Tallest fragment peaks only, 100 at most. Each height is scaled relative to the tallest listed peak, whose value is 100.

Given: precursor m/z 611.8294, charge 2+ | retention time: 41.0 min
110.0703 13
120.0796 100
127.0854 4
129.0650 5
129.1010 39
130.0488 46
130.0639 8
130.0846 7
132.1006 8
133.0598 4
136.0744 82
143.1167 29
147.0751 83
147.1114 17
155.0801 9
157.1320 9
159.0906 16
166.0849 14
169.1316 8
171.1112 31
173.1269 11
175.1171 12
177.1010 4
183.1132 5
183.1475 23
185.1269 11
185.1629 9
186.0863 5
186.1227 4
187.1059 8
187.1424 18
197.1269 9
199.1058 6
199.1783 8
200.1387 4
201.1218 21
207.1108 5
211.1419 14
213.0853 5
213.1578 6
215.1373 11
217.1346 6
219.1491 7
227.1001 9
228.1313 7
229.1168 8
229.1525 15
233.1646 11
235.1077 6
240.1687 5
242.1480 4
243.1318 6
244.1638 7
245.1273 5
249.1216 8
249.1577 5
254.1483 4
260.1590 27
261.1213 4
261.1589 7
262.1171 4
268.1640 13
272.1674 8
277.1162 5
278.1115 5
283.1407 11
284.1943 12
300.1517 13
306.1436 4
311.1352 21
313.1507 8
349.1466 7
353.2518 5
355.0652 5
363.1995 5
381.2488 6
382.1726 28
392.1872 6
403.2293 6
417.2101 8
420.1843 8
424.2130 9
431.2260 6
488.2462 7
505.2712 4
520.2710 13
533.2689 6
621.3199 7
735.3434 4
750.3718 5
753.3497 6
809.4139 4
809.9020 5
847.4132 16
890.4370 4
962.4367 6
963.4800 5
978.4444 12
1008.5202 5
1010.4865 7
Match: LGGYAAYGPILQ
P(correct): 99%
Mass error: +4.0 ppm
Matched intensity: 33%
Backbone bonds with an ion: 6 of 11
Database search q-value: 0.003
Precursor neutral mass: 1221.644 Da
Cleavage: one end was not made by the enzyme
Assigned peaks: 129.0650 [y1-H2O], 130.0488 [y1-NH3], 136.0744 [imm Y], 143.1167 [a2], 147.0751 [y1], 171.1112 [b2], 200.1387 [a3], 228.1313 [b3], 242.1480 [y2-H2O], 243.1318 [y2-NH3], 260.1590 [y2], 268.1640 [internal GPI], 278.1115 [internal GGY], 306.1436 [internal YAA], 349.1466 [internal GGYA], 381.2488 [internal GPIL], 431.2260 [internal YGPI], 505.2712 [a6], 533.2689 [b6], 735.3434 [b8-H2O], 753.3497 [b8], 963.4800 [b10]

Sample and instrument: Ex vivo fecal microbiota cultured with drugs; proteins trypsin-digested; label-free nanoLC-MS/MS on C18 tip column, 1 h gradient, Orbitrap Exploris 480, DDA top-15 HCD. Experimental condition: organism: human gut metagenome; material: feces (ex vivo cultured gut microbiota). Proteins were proteolysed with trypsin. Mass spectrometer Orbitrap Exploris 480, fragmentation HCD.